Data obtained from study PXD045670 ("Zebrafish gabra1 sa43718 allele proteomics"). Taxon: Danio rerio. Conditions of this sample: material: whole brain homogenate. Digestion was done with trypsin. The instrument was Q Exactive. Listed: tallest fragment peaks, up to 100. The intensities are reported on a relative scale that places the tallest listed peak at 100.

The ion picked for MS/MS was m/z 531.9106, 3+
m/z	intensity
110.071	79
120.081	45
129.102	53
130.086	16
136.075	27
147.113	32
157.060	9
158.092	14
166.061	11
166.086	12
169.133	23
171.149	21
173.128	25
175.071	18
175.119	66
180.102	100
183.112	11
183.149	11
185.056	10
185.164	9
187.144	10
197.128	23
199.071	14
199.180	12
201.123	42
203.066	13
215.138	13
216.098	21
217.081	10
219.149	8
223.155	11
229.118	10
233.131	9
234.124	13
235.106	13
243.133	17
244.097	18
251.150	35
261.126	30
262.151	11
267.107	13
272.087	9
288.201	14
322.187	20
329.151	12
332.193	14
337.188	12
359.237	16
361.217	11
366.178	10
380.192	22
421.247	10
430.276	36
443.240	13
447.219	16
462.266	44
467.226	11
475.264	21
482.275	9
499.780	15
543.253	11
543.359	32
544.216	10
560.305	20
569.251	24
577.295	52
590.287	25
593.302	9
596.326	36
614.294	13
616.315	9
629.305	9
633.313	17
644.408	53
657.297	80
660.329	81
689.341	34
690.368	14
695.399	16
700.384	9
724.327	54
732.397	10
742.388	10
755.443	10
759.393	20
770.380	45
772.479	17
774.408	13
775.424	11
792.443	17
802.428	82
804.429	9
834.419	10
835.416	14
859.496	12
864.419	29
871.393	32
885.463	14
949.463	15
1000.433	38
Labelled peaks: 110.071 immonium H, 120.081 immonium F, 136.075 immonium Y, 158.092 y1-NH3+, 175.119 y1+, 201.123 a2+, 229.118 b2+, 322.187 y2+, 569.251 y9++, 614.294 y4+, 871.393 y7+, 1000.433 y8+
Peptide call: VEDLHEGAEYEFR (0.99)
Elemental formula: C70H100N18O25 | Cleavages seen: 7 of 12 | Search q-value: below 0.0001 | Species: Danio rerio | Observed mass: 1592.710 Da
Probably mixed in: IM[Oxidation]LEIDNAK, charge 2, m/z 531.78; its peaks: 147.113 y1+, 261.126 b2+, 332.193 y3+, 447.219 y4+, 560.305 y5+, 689.341 y6+, 802.428 y7+, 949.463 y8+